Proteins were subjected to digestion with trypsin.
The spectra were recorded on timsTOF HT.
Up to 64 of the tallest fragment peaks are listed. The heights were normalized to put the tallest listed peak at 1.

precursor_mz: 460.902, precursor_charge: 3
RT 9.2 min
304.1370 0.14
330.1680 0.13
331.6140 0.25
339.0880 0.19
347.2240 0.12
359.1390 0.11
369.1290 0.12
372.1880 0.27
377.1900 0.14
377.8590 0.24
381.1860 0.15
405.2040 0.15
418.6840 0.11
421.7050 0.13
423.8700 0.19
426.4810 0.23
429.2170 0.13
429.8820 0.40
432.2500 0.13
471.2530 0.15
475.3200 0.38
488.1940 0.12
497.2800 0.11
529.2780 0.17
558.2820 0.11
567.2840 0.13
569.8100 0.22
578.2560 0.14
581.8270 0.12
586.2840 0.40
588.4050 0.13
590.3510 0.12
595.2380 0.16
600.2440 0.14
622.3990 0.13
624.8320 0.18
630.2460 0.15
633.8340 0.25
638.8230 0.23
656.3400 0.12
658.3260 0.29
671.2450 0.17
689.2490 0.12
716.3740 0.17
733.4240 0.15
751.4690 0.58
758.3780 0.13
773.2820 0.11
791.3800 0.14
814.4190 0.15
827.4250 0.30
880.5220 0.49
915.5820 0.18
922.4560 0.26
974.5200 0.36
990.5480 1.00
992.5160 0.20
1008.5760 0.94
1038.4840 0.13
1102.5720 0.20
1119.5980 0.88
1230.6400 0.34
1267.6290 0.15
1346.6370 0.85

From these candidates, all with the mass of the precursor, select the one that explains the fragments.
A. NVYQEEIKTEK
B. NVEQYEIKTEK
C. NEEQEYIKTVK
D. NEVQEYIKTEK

Result: C, NEEQEYIKTVK. b and y ions that find a matching peak: 1 for A, 1 for B, 8 for C and 1 for D.

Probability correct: 99%
Peak identities:
347.22	y3
432.25	y7-NH3++
475.32	y4
588.41	y5
624.83	y10-H2O++
630.25	b5
633.83	y10++
751.47	y6
880.52	y7
990.55	y8-H2O
1008.58	y8
1119.60	y9-H2O